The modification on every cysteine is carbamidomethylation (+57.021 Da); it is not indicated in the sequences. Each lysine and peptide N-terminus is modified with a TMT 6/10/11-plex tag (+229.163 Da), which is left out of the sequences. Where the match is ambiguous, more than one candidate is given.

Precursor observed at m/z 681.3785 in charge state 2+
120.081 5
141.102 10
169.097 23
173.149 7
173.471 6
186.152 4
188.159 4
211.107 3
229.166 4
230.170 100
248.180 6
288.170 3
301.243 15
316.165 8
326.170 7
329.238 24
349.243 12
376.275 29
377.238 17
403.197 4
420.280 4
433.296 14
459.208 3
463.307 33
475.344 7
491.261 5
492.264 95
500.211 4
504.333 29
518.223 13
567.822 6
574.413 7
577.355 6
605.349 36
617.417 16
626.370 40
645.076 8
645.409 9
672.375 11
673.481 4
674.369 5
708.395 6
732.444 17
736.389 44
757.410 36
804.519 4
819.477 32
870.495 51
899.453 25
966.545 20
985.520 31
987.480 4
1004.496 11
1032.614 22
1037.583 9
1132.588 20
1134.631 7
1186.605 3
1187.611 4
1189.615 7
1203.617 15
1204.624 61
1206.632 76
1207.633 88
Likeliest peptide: FDLMYSK
Reliability: 99%
Other possibilities: none close
PTMs: only the fixed ones | Formula: C58[13C]8H102N10[15N]2O16S | Monoisotopic mass: 1360.7467 Da | Intensity explained: 47% | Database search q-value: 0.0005 | Precursor neutral mass: 1360.742 Da
Peak annotations:
120.081 5 imm(F)
141.102 10 ?
169.097 23 ?
173.149 7 ?
173.471 6 ?
186.152 4 ?
188.159 4 ?
211.107 3 ?
229.166 4 ?
230.170 100 tag ion
248.180 6 ?
288.170 3 ?
301.243 15 ?
316.165 8 ?
326.170 7 ?
329.238 24 ?
349.243 12 a1
376.275 29 y1
377.238 17 b1
403.197 4 ?
420.280 4 ?
433.296 14 ?
459.208 3 ?
463.307 33 y2
475.344 7 ?
491.261 5 ?
492.264 95 b2
500.211 4 ?
504.333 29 ?
518.223 13 ?
567.822 6 ?
574.413 7 ?
577.355 6 a3
605.349 36 b3
617.417 16 ?
626.370 40 y3
645.076 8 ?
645.409 9 ?
672.375 11 precursor-H2O²⁺
673.481 4 ?
674.369 5 ?
708.395 6 a4
732.444 17 ?
736.389 44 b4
757.410 36 y4
804.519 4 ?
819.477 32 ?
870.495 51 y5
899.453 25 b5
966.545 20 ?
985.520 31 y6
987.480 4 ?
1004.496 11 ?
1032.614 22 ?
1037.583 9 ?
1132.588 20 ?
1134.631 7 ?
1186.605 3 ?
1187.611 4 ?
1189.615 7 ?
1203.617 15 ?
1204.624 61 ?
1206.632 76 ?
1207.633 88 ?

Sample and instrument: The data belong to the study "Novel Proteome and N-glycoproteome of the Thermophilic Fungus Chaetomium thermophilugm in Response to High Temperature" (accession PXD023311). The material is from Thermochaetoides thermophila. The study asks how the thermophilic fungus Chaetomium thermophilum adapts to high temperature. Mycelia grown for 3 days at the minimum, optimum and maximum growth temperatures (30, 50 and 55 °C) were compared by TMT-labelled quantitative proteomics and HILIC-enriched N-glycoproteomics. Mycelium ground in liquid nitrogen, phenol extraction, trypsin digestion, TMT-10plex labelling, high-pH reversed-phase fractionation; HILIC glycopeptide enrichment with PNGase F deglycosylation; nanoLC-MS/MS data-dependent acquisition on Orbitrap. Sample details: strain: CGMCC 3.17990; material: mycelium; medium: CCM medium; time: 3 days growth; temperature: 30, 50 and 55 °C mixed in one TMT set; fraction: 16. Peptides were produced with trypsin as the protease. Acquisition: HCD on Q Exactive Plus.